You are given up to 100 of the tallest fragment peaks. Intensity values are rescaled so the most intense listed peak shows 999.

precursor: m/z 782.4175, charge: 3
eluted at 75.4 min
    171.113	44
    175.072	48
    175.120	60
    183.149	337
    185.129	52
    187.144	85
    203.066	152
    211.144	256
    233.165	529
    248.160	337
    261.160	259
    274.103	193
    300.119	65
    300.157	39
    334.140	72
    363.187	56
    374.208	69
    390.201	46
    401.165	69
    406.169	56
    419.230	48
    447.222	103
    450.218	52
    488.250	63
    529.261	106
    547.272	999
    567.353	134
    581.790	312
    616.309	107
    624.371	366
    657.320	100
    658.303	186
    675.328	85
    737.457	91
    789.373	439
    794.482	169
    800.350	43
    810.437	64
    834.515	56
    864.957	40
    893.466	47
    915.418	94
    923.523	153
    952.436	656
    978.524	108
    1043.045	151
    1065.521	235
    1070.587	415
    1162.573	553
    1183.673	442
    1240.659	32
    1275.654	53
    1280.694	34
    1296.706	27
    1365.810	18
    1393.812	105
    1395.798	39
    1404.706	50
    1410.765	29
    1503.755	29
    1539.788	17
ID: IFEGLGPKVELPLYNQPSDTK (confidence 0.99)
Modified residues: none | Molecular formula: C108H169N25O33 | Calculated monoisotopic mass: 2344.2315 Da | Share of listed intensity explained: 83% | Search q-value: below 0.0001 | Protein match: Nuclear receptor corepressor 1 (Ncor1, Q60974) | Protein's organism: Mus musculus | Neutral mass: 2344.231 Da | Order not fixed by the main ion series: I1-F2, P7-K8, T20-K21
Interpreted peaks: y(5) at 547.272, y(8) at 952.436, y(10) at 1162.573, a(2) at 233.165, b(11) at 1183.673, y(7) at 789.373, b(10) at 1070.587, y(2) at 248.160, int LP-CO at 183.149, y(10) 2+ at 581.790, b(2) at 261.160, int LP at 211.144, y(9) at 1065.521, y(6)-NH3 at 658.303, int SD at 203.066, y(19) 2+ at 1043.045, int PKVEL at 567.353, y(18) 2+ at 978.524, int PLYNQ at 616.309, y(5)-H2O at 529.261, b(13) at 1393.812, b(4) at 447.222, y(6)-H2O at 657.320, y(6) at 675.328, int FEG at 334.140, int PLY at 374.208, int PSDT at 401.165, int PSD at 300.119, int PLYN at 488.250, int YNQ at 406.169, y(3) at 363.187, y(11) at 1275.654, y(4) at 450.218, y(12) at 1404.706, a(4) at 419.230, int SD-CO at 175.072, y(16) 2+ at 893.466, b(3) at 390.201, int GL at 171.113, y(15) 2+ at 864.957, int EGL at 300.157, y(13) at 1503.755, a(13) at 1365.810

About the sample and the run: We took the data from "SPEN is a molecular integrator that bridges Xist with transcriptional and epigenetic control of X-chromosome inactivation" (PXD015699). The sample is from Mus musculus. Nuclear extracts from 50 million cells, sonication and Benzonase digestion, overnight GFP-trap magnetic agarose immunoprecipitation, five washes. Experimental condition: material: nuclear extract; extract: GFP-trap immunoprecipitate. Digestion enzyme: trypsin. MS instrument: Q Exactive HF-X | fragmentation: HCD.